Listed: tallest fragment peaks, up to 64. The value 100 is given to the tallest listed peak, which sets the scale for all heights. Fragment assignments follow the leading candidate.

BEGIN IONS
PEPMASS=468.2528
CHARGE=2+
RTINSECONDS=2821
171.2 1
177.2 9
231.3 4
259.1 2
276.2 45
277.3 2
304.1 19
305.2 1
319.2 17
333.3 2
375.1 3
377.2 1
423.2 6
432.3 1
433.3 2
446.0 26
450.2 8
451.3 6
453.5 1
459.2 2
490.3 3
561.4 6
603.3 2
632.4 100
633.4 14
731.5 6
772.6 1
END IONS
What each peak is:
m/z 333.3: y2 +WK
m/z 446.0: y3 +L
m/z 561.4: y4 +D
m/z 632.4: y5 +A
m/z 731.5: y6 +V
m/z 304.1: b2 +(cam)-FV
m/z 375.1: b3 +A
m/z 490.3: b4 +D
m/z 603.3: b5 +L
m/z 177.2: a1
m/z 276.2: a2
m/z 459.2: precursor-H2O++
m/z 633.4: y5 13C
First choice: (cam)-FVADLWK (probable)
PTMs: carbamidomethylation on the N-terminus; Precursor mass error: -0.2 ppm; Intensity explained: 82%; Backbone bonds with an ion: 5 of 6

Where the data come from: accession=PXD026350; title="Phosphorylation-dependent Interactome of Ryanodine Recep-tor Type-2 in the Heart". The analysed material came from Mus musculus. Ventricular lysates immunoprecipitated (anti-RyR2, IgG or beads only) on Protein G agarose, SDS-PAGE, lanes cut into 10 slices, in-gel digestion; nanoLC-MS/MS on LTQ Orbitrap Discovery; MaxQuant LFQ and Proteome Discoverer PSM counts. Sample conditions: material: heart ventricle lysate; treatment: anti-RyR2 antibody. Proteolytic enzyme: trypsin. Measured on LTQ Orbitrap Discovery (CID). Expect fragment mass errors of up to 0.5 m/z.